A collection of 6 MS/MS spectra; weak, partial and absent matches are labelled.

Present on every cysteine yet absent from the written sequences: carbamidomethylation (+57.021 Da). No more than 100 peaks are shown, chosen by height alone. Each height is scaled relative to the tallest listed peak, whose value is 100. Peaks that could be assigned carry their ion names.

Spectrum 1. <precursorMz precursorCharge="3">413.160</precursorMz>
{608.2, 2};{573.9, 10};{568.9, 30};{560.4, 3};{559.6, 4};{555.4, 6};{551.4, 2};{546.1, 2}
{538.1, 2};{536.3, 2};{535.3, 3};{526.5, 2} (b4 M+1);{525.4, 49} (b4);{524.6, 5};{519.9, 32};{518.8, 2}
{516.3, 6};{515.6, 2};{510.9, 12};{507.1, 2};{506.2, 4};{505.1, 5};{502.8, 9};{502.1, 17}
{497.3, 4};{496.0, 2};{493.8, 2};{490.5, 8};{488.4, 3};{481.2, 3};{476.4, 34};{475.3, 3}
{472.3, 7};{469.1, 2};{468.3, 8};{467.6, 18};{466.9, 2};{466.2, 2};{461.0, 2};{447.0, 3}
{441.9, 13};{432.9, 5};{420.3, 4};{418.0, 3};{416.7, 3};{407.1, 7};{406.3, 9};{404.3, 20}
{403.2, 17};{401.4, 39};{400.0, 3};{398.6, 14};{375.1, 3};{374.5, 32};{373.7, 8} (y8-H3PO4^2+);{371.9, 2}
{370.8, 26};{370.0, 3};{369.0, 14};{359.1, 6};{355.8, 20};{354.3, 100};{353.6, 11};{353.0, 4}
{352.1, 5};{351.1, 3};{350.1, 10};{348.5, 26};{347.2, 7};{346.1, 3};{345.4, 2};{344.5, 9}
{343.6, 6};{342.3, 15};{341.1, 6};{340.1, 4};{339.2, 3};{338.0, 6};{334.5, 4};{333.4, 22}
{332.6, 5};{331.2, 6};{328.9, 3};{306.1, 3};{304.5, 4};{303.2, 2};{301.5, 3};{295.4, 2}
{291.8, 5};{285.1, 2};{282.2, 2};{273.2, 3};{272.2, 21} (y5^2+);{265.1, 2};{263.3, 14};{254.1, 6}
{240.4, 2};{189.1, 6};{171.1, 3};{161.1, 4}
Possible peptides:
1) M(+15.99)DMMGLAGTS(+79.97)K: 30%
2) MDM(+15.99)MGLAGT(+79.97)SK: 25%
3) M(+15.99)DMMGLAGT(+79.97)SK: 20%
4) MDMM(+15.99)GLAGT(+79.97)SK: 15%

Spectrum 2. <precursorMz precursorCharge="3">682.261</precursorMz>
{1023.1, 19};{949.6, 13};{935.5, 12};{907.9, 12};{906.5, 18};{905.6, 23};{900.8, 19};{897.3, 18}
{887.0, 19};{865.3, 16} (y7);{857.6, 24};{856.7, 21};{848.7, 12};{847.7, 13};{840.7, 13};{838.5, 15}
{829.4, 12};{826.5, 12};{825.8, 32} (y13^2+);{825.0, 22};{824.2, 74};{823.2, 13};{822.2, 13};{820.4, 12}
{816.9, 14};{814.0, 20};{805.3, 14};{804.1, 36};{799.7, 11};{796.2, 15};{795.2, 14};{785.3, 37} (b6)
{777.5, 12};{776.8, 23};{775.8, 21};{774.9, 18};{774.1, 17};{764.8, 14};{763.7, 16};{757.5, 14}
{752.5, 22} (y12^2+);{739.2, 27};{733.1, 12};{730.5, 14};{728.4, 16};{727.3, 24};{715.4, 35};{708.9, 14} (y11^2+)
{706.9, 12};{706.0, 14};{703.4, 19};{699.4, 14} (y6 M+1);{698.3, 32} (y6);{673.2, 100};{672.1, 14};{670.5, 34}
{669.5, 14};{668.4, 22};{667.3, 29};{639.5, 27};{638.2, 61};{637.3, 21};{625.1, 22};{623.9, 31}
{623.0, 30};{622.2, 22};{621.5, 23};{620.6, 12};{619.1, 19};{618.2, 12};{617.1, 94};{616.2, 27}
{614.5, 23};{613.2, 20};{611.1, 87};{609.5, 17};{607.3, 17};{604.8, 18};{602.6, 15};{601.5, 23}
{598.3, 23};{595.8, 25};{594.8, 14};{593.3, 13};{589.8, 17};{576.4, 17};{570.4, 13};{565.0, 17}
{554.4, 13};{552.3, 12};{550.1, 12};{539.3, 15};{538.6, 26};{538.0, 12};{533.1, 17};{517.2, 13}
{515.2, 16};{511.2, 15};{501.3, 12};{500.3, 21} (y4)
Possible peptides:
1) M(+15.99)SCFSRPS(+79.97)MS(+79.97)PTPLDR: 85%
2) M(+15.99)SCFSRPSMS(+79.97)PT(+79.97)PLDR: 5%
Elemental formula: C77H127N23O32P2S3
Theoretical neutral mass: 2043.7655 Da
Stretches of unproven order: M1-C3, P7-M9, P11-T12, P13-R16

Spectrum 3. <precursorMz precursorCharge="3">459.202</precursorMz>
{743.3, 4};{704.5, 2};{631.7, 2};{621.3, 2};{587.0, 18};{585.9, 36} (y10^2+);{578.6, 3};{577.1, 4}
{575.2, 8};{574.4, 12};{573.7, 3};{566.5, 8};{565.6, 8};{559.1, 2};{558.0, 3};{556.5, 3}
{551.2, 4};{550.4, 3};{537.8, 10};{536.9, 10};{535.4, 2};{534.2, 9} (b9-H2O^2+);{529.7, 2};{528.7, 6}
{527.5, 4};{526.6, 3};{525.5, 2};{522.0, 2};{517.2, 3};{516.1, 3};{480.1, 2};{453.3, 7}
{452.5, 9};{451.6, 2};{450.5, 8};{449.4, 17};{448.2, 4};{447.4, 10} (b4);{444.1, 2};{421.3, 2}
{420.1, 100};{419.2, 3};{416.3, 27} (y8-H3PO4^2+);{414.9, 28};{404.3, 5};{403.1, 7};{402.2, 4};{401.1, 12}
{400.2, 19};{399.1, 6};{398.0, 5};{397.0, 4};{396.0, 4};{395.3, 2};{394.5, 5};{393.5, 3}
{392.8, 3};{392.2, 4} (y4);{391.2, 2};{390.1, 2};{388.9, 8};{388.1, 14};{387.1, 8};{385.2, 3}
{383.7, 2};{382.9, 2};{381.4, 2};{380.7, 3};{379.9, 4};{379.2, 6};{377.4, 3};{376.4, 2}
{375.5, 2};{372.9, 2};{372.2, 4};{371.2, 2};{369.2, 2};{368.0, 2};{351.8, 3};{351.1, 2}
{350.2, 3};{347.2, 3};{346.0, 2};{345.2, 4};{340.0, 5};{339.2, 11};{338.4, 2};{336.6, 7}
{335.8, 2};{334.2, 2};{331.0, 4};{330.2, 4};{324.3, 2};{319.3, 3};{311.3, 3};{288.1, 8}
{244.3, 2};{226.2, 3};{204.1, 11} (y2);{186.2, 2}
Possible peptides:
1) M(+15.99)GELRAT(+79.97)ETSGK: 65%
2) M(+15.99)GELRATETS(+79.97)GK: 25%
3) M(+15.99)GELRATET(+79.97)SGK: 10%

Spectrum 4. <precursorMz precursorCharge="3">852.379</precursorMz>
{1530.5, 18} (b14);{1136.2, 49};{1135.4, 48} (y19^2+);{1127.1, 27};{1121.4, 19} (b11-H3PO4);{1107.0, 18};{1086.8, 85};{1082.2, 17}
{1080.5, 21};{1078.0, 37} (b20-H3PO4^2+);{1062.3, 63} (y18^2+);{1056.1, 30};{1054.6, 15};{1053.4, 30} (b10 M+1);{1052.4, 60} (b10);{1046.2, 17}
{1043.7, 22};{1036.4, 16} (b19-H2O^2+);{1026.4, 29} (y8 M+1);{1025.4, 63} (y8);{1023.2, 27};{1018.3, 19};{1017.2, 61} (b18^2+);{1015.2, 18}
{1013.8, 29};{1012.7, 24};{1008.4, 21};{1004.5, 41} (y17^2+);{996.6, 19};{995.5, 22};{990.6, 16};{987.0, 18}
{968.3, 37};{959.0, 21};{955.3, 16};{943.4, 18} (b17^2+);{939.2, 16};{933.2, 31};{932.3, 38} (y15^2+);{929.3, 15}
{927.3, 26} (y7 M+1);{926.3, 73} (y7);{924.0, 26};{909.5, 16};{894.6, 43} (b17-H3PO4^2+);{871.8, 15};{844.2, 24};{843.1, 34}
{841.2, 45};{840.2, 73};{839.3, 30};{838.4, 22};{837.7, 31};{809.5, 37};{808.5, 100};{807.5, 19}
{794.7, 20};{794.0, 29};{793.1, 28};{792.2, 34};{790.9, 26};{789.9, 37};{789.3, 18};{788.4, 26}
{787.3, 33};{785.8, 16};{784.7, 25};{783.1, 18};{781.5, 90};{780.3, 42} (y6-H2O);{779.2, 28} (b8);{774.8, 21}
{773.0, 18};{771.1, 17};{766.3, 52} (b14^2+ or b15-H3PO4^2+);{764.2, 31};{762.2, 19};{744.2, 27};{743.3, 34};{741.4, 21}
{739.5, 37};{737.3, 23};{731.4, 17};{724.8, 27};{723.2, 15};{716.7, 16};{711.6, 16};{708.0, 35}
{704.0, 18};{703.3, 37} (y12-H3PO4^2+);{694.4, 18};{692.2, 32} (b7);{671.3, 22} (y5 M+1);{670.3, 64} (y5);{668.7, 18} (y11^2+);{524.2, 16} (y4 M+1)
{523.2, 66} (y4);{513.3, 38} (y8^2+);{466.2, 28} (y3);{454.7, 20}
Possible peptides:
1) DAVFDGSSCIS(+79.97)PTIVQQFGYQR: 99%
Elemental formula: C108H164N29O39PS
Theoretical neutral mass: 2554.1200 Da
Stretches of unproven order: D1-V3, G6-S7, C9-I10, P12-I14, Y20-R22

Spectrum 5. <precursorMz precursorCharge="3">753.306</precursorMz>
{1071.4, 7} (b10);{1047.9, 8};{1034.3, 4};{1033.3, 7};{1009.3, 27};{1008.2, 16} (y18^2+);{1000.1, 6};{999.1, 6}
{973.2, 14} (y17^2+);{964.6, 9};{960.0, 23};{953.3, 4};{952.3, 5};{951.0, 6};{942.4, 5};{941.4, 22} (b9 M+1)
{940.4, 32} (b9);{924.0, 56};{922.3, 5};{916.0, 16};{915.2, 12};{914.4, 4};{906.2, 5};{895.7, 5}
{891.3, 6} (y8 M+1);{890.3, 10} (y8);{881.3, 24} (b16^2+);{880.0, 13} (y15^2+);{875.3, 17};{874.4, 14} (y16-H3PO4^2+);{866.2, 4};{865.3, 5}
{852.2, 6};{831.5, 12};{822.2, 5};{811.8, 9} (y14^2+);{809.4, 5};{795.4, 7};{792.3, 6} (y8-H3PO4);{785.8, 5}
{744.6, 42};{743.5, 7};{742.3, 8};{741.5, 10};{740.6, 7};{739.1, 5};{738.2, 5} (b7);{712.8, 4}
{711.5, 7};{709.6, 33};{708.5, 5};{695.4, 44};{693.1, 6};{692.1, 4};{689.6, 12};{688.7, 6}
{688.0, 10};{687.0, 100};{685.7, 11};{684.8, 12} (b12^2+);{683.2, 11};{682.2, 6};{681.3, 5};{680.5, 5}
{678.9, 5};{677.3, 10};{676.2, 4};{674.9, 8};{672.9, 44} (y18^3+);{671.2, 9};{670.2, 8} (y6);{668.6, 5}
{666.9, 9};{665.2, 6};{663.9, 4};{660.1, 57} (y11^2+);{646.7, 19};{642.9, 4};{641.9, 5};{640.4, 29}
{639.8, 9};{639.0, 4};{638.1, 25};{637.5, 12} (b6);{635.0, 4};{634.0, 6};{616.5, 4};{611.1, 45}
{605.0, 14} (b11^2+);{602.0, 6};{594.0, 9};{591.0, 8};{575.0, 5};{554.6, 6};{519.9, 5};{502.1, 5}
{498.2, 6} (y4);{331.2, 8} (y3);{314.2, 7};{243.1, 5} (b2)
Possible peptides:
1) LEAVSHTSDMHCGYGDS(+79.97)PSK: 90%
Elemental formula: C89H137N26O37PS2
Theoretical neutral mass: 2256.8817 Da
Stretches of unproven order: L1-E2, V4-S5, S8-D9, G13-Y14, G15-D16, P18-K20

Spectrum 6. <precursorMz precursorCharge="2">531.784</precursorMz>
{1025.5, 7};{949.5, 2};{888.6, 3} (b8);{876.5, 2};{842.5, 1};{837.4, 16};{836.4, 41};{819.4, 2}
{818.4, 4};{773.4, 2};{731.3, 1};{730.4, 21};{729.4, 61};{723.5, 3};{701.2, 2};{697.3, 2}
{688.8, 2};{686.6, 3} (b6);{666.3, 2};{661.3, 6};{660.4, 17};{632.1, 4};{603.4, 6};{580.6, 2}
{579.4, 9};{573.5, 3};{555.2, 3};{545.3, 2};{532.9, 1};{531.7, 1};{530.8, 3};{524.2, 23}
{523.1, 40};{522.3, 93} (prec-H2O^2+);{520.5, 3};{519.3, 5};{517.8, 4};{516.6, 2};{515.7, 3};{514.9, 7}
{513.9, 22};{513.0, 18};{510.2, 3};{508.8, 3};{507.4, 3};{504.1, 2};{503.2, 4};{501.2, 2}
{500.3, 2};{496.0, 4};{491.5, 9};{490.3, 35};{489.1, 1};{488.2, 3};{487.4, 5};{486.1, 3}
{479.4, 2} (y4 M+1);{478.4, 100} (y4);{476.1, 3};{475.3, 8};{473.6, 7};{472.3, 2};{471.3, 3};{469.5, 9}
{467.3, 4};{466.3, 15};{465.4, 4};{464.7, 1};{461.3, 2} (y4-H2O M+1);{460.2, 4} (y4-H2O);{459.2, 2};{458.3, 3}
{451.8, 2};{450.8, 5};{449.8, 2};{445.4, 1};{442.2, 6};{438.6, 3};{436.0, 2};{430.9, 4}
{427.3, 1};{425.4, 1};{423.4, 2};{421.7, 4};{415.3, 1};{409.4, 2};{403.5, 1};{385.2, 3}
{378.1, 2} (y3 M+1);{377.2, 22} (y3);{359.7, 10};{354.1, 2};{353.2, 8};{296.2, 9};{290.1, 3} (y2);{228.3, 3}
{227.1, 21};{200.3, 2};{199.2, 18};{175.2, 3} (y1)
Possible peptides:
1) KPM(+15.99)IVTSDR: 98%
Elemental formula: C44H79N13O15S
Theoretical neutral mass: 1061.5539 Da
Stretches of unproven order: K1-V5

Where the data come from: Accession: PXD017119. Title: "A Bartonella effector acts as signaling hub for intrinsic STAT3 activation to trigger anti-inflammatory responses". Sampled organism(s): Mus musculus. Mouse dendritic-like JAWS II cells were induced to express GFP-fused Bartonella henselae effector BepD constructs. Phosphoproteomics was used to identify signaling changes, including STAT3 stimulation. Measurements were performed with LTQ Orbitrap Elite as the instrument. Fragment m/z values are accurate only to about 0.5.